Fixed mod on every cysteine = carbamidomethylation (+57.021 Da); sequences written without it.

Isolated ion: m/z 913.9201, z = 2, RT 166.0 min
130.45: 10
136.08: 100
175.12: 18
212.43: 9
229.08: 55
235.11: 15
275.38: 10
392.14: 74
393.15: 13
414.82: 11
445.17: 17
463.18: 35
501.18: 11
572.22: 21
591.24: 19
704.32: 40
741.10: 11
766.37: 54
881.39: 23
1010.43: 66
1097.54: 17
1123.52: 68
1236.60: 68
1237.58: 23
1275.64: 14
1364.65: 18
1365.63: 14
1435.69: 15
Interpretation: [Acetyl]-ADYAQLLEDMQNAFR
P(correct): 0.90
Modified residues: acetylation on the N-terminus | Chemical formula: C79H119N21O27S | Mass error: -2.7 ppm | Intensity explained: 81% | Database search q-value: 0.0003 | Species: Mus musculus | Order not fixed by the main ion series: A1-D2, M10-F14
Assigned peaks:
130.45: 10 [?]
136.08: 100 [immonium Y]
175.12: 18 [y1+]
212.43: 9 [?]
229.08: 55 [b2+]
235.11: 15 [internal YA]
275.38: 10 [?]
392.14: 74 [b3+]
393.15: 13 [?]
414.82: 11 [?]
445.17: 17 [b4-H2O+]
463.18: 35 [b4+]
501.18: 11 [?]
572.22: 21 [?]
591.24: 19 [b5+]
704.32: 40 [b6+]
741.10: 11 [?]
766.37: 54 [y6+]
881.39: 23 [y7+]
1010.43: 66 [y8+]
1097.54: 17 [?]
1123.52: 68 [y9+]
1236.60: 68 [y10+]
1237.58: 23 [?]
1275.64: 14 [?]
1364.65: 18 [y11+]
1365.63: 14 [?]
1435.69: 15 [y12+]

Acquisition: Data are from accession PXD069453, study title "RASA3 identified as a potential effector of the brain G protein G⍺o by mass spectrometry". The sample was prepared from Mus musculus. Recorded for this sample: material: whole brain lysate immunoprecipitate; treatment: anti-Gαo IP, GDP; dose: 100 µM nucleotide; extract: gel plug in-gel tryptic digest. The digesting enzyme was trypsin. Instrument: Q Exactive Plus; fragmentation: HCD.